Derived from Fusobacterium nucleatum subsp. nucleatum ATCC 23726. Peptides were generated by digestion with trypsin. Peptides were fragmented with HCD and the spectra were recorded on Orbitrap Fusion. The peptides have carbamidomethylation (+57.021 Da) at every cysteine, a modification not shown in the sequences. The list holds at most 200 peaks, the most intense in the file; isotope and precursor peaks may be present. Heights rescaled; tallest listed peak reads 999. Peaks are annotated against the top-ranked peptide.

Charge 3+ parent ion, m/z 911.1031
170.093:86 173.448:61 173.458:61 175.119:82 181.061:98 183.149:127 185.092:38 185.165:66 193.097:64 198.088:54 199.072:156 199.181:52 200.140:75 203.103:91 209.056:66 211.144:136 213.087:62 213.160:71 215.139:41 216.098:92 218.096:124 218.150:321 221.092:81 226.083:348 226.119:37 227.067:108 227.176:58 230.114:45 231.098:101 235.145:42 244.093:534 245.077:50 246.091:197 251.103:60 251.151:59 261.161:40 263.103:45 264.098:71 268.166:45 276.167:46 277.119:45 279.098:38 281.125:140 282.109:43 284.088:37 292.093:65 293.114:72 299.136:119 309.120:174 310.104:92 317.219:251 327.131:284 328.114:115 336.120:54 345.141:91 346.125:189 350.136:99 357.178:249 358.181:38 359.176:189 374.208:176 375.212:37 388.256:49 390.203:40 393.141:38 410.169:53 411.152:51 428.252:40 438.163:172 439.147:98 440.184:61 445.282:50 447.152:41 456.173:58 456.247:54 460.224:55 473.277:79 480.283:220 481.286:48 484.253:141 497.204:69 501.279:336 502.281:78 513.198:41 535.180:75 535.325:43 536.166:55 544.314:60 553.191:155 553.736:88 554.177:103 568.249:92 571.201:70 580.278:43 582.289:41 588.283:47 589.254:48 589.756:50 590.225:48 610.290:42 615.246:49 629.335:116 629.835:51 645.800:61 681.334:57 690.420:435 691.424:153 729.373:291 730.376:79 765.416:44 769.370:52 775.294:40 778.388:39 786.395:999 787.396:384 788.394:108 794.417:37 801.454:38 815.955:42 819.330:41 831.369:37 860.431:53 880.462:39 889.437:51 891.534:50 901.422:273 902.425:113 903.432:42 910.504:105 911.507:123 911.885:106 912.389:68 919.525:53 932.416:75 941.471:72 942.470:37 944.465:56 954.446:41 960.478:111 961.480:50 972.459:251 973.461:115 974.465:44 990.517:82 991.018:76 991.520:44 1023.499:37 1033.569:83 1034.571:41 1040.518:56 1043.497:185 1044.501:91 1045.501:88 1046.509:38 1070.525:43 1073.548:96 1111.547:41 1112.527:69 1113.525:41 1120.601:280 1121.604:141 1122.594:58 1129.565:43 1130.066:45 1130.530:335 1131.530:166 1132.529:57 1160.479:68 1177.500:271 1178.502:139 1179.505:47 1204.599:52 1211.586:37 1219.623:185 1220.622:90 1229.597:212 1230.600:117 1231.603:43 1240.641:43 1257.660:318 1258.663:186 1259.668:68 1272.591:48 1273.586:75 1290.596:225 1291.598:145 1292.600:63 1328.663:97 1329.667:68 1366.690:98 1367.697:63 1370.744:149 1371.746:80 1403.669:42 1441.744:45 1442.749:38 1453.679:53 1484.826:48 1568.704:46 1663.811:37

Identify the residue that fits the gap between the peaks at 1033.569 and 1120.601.
The interval measures 87.032 and matches serine (S), residue mass 87.032.

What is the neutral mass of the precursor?
Mass (neutral) 2730.287 Da, computed as (m/z − 1.00728) × 3.

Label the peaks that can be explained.
  200.140 y2-H2O
  216.098 a2
  218.150 y2
  226.083 b2-H2O
  227.067 b2-NH3
  244.093 b2
  317.219 y3
  327.131 b3-H2O
  328.114 b3-NH3
  336.120 int. DYG
  345.141 b3
  346.125 int. TED
  350.136 int. GYE
  374.208 int. PLY
  375.212 int. PLY isotope
  390.203 int. EFL
  440.184 int. YEF
  456.173 b4-H2O
  473.277 int. PLYV
  480.283 y4
  481.286 y4 isotope
  497.204 int. GYEF
  513.198 int. YGYE
  544.314 int. PLYVA
  571.201 b5-H2O
  629.335 y11^2
  629.835 y11^2 isotope
  690.420 y6
  691.424 y6 isotope
  801.454 y7-NH3
  815.955 y14^2
  919.525 y8
  990.517 y17^2
  991.018 y17^2 isotope
  991.520 y17^2 2nd isotope
  1033.569 y9
  1034.571 y9 isotope
  1120.601 y10
  1121.604 y10 isotope
  1129.565 y19^2
  1130.066 y19^2 isotope
  1240.641 y11-NH3
  1257.660 y11
  1258.663 y11 isotope
  1259.668 y11 2nd isotope
  1370.744 y12
  1371.746 y12 isotope

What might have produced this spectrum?
ENTEDYGYEFLLHSNTQPLYVAK
Est. probability: 99%
Probable second peptide in the scan: DQLVFPEIDFDKVEK/2 at m/z 911.47, with b3 357.178, b4 456.247, y6 765.416, b10 1204.599, y10 1219.623, y11 1366.690